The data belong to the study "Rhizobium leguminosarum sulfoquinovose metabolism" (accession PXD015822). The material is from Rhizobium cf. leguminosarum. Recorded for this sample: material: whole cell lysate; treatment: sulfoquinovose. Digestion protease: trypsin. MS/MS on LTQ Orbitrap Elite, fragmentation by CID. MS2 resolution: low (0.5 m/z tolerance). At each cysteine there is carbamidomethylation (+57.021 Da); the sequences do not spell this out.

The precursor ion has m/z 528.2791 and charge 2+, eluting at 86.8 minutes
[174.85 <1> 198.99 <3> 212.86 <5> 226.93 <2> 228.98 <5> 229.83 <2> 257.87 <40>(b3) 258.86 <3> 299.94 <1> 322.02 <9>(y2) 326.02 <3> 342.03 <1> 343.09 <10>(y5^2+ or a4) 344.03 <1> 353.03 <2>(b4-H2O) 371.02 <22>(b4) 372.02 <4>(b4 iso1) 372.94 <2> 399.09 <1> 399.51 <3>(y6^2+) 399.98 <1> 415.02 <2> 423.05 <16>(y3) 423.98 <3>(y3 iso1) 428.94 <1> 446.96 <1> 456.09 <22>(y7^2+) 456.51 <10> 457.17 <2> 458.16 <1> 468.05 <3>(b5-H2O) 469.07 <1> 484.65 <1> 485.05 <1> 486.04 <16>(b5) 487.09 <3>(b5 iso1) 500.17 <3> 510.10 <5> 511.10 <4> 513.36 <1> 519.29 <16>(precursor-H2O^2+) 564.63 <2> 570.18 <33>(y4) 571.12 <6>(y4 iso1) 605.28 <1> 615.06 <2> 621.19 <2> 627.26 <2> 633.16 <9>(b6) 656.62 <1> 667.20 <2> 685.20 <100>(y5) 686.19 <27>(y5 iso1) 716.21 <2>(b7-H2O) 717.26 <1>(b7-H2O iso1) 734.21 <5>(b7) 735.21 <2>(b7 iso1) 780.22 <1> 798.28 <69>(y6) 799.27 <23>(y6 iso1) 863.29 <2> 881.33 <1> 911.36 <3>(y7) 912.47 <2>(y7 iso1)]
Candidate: SGLLDFTFR (99%)
Modifications: none
Precursor mass error: -1.0 ppm
Explained intensity: 84%
Backbone bonds with an ion: 6 of 8
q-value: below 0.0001
Precursor neutral mass: 1054.544 Da
Order taken from the database: S1-G2, F8-R9